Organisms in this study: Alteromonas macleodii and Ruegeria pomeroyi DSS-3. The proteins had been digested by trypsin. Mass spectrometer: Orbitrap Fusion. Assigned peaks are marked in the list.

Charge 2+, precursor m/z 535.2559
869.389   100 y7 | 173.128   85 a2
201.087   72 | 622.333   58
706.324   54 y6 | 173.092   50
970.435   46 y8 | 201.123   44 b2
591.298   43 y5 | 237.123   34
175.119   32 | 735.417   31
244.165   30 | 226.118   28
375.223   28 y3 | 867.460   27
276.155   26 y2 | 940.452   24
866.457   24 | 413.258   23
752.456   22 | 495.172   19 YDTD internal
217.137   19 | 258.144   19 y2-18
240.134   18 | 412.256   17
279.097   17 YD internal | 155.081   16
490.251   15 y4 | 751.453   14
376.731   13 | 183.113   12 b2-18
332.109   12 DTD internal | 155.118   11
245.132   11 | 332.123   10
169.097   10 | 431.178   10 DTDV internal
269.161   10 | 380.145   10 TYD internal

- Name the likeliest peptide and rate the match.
  VTYDTDVEK 99%